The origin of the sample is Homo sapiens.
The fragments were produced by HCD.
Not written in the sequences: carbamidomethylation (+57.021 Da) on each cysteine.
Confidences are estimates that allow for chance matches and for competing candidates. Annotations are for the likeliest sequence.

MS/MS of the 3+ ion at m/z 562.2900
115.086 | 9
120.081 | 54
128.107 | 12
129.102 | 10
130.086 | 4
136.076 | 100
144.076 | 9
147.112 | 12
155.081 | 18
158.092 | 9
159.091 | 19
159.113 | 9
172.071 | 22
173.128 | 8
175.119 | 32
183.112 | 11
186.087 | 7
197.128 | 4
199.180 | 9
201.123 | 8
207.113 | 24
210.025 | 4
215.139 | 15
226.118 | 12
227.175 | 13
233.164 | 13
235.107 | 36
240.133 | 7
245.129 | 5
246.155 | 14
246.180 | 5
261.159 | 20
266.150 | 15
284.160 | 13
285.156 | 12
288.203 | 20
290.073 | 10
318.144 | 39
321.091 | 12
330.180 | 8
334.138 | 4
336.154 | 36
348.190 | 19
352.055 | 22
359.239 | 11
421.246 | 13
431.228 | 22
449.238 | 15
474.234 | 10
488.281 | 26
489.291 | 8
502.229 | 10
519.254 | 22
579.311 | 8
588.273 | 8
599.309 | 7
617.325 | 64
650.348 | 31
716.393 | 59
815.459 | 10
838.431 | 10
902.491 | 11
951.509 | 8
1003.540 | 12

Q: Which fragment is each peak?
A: 136.076 (immonium Y), 158.092 (y(1)-NH3), 175.119 (y(1)), 186.087 (AN internal), 207.113 (a(2)), 235.107 (b(2)), 246.155 (y(2)), 285.156 (ANV internal), 359.239 (y(3)), 488.281 (y(4)), 502.229 (b(5)-NH3), 519.254 (b(5)), 599.309 (y(5)-H2O), 617.325 (y(5)), 716.393 (y(6)), 815.459 (y(7)), 902.491 (y(8)), 1003.540 (y(9))

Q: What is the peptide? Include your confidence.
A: YAANVYTSVVEELAR
Conf.: 0.99

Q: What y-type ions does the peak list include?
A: y1, y2, y3, y4, y5, y6, y7, y8 and y9.

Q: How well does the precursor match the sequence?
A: The m/z should be 562.2895 in theory, so the error is +0.8 ppm.

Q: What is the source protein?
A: Epididymis-specific alpha-mannosidase (MAN2B2, Q9Y2E5), residues 52 to 66.

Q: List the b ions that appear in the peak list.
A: b2 and b5.